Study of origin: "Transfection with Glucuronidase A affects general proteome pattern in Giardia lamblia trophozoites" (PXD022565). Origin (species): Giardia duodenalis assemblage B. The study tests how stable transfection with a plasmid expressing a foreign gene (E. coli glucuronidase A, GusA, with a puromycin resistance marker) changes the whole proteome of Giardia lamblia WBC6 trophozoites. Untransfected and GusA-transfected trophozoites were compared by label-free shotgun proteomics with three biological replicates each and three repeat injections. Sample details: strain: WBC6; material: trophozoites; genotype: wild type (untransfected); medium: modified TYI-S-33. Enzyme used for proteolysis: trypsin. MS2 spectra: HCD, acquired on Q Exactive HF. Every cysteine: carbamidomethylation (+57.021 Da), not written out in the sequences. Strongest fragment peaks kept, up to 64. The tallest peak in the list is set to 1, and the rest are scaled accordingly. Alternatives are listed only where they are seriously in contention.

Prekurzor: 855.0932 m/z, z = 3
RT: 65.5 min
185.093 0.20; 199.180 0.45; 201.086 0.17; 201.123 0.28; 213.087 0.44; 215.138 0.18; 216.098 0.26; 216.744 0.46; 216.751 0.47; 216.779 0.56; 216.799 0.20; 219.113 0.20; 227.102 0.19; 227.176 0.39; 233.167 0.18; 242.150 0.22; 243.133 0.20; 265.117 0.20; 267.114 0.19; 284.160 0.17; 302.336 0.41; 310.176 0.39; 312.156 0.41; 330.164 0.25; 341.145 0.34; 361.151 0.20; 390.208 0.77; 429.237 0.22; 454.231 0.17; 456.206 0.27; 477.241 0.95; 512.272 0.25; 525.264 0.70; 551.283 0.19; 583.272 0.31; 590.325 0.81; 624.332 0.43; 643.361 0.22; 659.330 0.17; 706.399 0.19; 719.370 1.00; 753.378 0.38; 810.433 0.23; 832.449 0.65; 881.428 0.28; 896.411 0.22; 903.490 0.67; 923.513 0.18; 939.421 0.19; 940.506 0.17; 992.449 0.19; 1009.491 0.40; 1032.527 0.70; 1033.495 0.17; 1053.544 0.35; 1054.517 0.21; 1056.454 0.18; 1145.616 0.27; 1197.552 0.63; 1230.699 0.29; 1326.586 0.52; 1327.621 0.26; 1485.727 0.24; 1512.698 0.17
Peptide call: GSPDVLQLLQSVEGMQQEVSQYK [confident]
Formula: C110H179N29O39S; Theoretical neutral mass: 2562.2636 Da; Mass error: -2.3 ppm; Bond coverage: 12 of 22; Order not shown by the fragments: G1-V5, L6-L8, S11-V12, G14-M15, S20-Q21, Y22-K23
What each peak is:
185.093 0.20 = ?; 199.180 0.45 = ?; 201.086 0.17 = ?; 201.123 0.28 = ?; 213.087 0.44 = ?; 215.138 0.18 = ?; 216.098 0.26 = ?; 216.744 0.46 = ?; 216.751 0.47 = ?; 216.779 0.56 = ?; 216.799 0.20 = ?; 219.113 0.20 = ?; 227.102 0.19 = ?; 227.176 0.39 = ?; 233.167 0.18 = ?; 242.150 0.22 = ?; 243.133 0.20 = ?; 265.117 0.20 = ?; 267.114 0.19 = ?; 284.160 0.17 = ?; 302.336 0.41 = ?; 310.176 0.39 = y2; 312.156 0.41 = internal-PDV; 330.164 0.25 = ?; 341.145 0.34 = ?; 361.151 0.20 = ?; 390.208 0.77 = ?; 429.237 0.22 = ?; 454.231 0.17 = ?; 456.206 0.27 = b5; 477.241 0.95 = ?; 512.272 0.25 = ?; 525.264 0.70 = y4; 551.283 0.19 = b6-H2O; 583.272 0.31 = ?; 590.325 0.81 = ?; 624.332 0.43 = y5; 643.361 0.22 = ?; 659.330 0.17 = ?; 706.399 0.19 = ?; 719.370 1.00 = ?; 753.378 0.38 = y6; 810.433 0.23 = b8; 832.449 0.65 = ?; 881.428 0.28 = y7; 896.411 0.22 = ?; 903.490 0.67 = ?; 923.513 0.18 = b9; 939.421 0.19 = ?; 940.506 0.17 = ?; 992.449 0.19 = y8-NH3; 1009.491 0.40 = y8; 1032.527 0.70 = ?; 1033.495 0.17 = ?; 1053.544 0.35 = ?; 1054.517 0.21 = ?; 1056.454 0.18 = ?; 1145.616 0.27 = ?; 1197.552 0.63 = y10; 1230.699 0.29 = ?; 1326.586 0.52 = y11; 1327.621 0.26 = ?; 1485.727 0.24 = ?; 1512.698 0.17 = y13